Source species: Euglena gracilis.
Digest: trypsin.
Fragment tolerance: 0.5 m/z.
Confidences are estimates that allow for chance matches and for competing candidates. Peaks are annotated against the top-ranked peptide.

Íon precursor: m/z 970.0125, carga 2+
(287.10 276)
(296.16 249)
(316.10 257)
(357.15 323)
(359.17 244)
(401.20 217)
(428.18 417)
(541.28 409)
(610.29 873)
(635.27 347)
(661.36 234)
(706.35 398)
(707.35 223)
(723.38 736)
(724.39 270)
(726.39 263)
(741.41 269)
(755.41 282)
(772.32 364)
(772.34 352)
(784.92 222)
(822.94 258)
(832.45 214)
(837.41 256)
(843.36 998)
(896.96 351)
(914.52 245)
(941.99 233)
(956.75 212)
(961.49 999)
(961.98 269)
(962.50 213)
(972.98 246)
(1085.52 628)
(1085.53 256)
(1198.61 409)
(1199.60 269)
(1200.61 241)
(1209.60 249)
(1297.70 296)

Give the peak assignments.
635.27 -> y_6+ | 772.32 -> y_7+ | 843.36 -> y_8+ | 1085.52 -> y_9+ | 1198.61 -> y_10+ | 1297.70 -> y_11+ | 357.15 -> b_3+ | 428.18 -> b_4+ | 541.28 -> b_5+ | 741.41 -> b_7+ | 896.96 -> b_16++ | 723.38 -> b_7-H2O+ | 837.41 -> b_8-NH3+ | 961.98 -> p-NH3++ | 1199.60 -> y_10+ isotope

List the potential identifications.
1. INEALTVLK[+114.0429]AHEGSLTE: 99%

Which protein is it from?
Polyadenylate-binding protein (PABP1D, A0AA51UD16), residues 599 to 615.